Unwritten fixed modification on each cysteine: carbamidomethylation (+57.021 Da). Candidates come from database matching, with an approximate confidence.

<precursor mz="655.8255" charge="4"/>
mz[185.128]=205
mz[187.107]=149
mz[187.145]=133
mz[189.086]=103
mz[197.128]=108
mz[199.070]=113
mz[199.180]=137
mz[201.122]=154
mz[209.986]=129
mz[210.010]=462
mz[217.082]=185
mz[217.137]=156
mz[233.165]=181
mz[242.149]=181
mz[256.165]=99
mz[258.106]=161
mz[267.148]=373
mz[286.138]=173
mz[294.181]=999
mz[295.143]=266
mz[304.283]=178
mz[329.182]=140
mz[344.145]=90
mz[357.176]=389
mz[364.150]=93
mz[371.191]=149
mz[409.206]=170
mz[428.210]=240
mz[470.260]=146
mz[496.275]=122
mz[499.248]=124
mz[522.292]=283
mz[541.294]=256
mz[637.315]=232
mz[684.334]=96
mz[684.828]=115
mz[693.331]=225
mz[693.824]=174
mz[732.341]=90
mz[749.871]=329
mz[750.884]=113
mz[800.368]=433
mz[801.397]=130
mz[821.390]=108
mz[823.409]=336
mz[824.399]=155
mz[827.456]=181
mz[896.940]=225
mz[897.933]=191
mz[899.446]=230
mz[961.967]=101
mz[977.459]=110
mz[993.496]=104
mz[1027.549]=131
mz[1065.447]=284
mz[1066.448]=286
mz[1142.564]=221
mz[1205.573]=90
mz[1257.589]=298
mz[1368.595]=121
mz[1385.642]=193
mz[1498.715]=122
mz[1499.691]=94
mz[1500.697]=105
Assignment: IAADVAASEFFLQDDKVYDLDFK
Estimated confidence: very strong
Share of listed intensity explained: 62%; Bond coverage: 18 of 22; Protein match: Enolase 2 (ENO2, Q9BPL7); Protein positions: 249-271; Taxon: Toxoplasma gondii; Order taken from the database: I1-A2, A7-E9, F22-K23
What each peak is: [(185.128, "b2"), (189.086, "internal SE-CO"), (199.070, "internal SE-H2O"), (217.082, "internal SE"), (242.149, "internal LQ"), (256.165, "b3"), (258.106, "internal AAD"), (267.148, "internal FF-CO"), (286.138, "internal ADV"), (294.181, "y2"), (295.143, "internal FF"), (329.182, "internal VAAS"), (344.145, "internal DLD"), (357.176, "internal LQD"), (364.150, "internal SEF"), (371.191, "b4"), (409.206, "y3"), (470.260, "b5"), (522.292, "y4"), (541.294, "b6"), (637.315, "y5"), (684.334, "y11-H2O++"), (684.828, "y11-NH3++"), (693.331, "y11++"), (749.871, "y12++"), (800.368, "y6"), (823.409, "y13++"), (896.940, "y14++"), (899.446, "y7"), (1027.549, "y8"), (1142.564, "y9"), (1257.589, "y10"), (1385.642, "y11"), (1498.715, "y12")]

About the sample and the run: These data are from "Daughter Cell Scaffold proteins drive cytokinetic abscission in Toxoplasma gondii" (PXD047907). The origin of the sample is Toxoplasma gondii GT1. The study characterises Daughter Cell Scaffold proteins (DCS1, DCS2, PP2A-B2/DCS3) needed for cytokinetic abscission in Toxoplasma gondii tachyzoites. HA-tagged auxin-degradable strains and the parental Tir1 strain were used in anti-HA co-immunoprecipitations, with input and bound fractions analysed by mass spectrometry to find interacting partners. Sample details: material: tachyzoites. The proteins had been digested by trypsin. Recorded on Q Exactive.